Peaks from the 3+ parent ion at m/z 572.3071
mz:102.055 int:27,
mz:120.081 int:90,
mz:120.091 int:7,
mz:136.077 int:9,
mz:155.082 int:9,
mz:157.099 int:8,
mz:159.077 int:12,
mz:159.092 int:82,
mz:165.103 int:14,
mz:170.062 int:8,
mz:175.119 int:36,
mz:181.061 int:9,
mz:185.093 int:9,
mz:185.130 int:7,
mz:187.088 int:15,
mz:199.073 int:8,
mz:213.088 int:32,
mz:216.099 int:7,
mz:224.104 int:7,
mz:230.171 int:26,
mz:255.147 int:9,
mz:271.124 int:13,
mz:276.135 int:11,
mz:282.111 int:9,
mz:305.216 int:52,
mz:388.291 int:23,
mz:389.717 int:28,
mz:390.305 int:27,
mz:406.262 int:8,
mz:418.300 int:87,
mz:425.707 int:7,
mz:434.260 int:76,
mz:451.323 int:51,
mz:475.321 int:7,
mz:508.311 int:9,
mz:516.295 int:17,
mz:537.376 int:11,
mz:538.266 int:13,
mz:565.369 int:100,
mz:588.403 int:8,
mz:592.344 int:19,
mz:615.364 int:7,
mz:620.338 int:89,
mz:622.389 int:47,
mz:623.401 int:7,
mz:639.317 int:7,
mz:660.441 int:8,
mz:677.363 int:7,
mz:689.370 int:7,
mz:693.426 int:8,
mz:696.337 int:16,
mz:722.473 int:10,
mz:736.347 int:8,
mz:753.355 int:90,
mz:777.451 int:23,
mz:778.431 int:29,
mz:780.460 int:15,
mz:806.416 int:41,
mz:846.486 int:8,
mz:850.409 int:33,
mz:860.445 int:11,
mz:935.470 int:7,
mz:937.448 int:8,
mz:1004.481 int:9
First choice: (+304.21)-EWWESAGNK(+304.21) (99%)
PTMs: a TMTpro tag on the N-terminus and a TMTpro tag on K9
Elemental formula: C66[13C]14H117N15[15N]4O22
Monoisotopic mass: 1713.8972 Da
Precursor error: +1.3 ppm
Share of listed intensity explained: 44%
Bond coverage: 8 of 8
From protein: Brefeldin A-inhibited guanine nucleotide-exchange protein 3 (Arfgef3, Q3UGY8)
Position in protein: 1997-2005
Precursor neutral mass: 1713.899 Da
Residues the ladder does not order: none
Fragment annotation:
451.323,y1
565.369,y2
622.389,y3
693.426,y4
780.460,y5
434.260,b1
620.338,b2
806.416,b3
935.470,b4
1004.481,b5-H2O
406.262,a1
592.344,a2
778.431,a3
216.099,int. SAG
102.055,E immonium
159.092,W immonium
305.216,tag ion

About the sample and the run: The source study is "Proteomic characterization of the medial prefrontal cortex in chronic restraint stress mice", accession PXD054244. This sample is of Mus musculus origin. Sample details: material: medial prefrontal cortex. Digested with trypsin. Mass spectrometer used: Orbitrap Fusion Lumos.